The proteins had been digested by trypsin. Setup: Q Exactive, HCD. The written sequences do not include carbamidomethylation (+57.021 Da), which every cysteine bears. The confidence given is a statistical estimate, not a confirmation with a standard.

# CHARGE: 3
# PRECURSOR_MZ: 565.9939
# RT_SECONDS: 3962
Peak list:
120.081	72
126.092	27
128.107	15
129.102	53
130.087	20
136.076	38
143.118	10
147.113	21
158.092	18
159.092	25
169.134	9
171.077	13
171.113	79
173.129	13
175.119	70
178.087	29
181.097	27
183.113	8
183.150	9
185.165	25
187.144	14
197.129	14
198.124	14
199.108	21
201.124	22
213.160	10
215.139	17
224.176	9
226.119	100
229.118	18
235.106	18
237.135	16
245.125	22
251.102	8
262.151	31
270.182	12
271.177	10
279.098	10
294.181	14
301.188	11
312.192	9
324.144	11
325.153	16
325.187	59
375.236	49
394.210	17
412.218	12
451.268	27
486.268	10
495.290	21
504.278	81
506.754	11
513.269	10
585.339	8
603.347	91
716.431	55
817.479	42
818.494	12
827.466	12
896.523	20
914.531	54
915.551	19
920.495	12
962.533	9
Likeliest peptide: [+42.0106]-KVPQVSTPTLVEISR
Confidence: strong
Lower-ranked matches: nothing close
Modifications: acetylation on the N-terminus; Chemical formula: C75H130N20O24; Monoisotopic mass: 1694.9567 Da; Precursor mass error: +1.9 ppm; Cleavages seen: 11 of 14; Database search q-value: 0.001; Measured neutral mass: 1694.960 Da; Stretches of unproven order: P3-Q4, V5-T7
Ion assignments: 175.119 y1, 262.151 y2, 375.236 y3, 504.278 y4, 603.347 y5, 716.431 y6, 817.479 y7, 914.531 y8, 171.113 b1, 270.182 b2, 495.290 b4, 158.092 y1-NH3, 245.125 y2-NH3, 486.268 y4-H2O, 585.339 y5-H2O, 896.523 y8-H2O, 962.533 b9-H2O, 143.118 a1, 169.134 int. VP-CO, 173.129 int. IS-CO, 181.097 int. TP-H2O, 183.113 int. IS-H2O, 185.165 int. LV-CO, 187.144 int. TL-CO, 197.129 int. VP, 198.124 int. PQ-CO, 199.108 int. TP, 201.124 int. IS, 213.160 int. LV, 215.139 int. TL, 226.119 int. PQ, 229.118 int. VE, 294.181 int. PTL-H2O, 312.192 int. PTL, 325.187 int. VPQ, 412.218 int. PQVS, 513.269 int. PQVST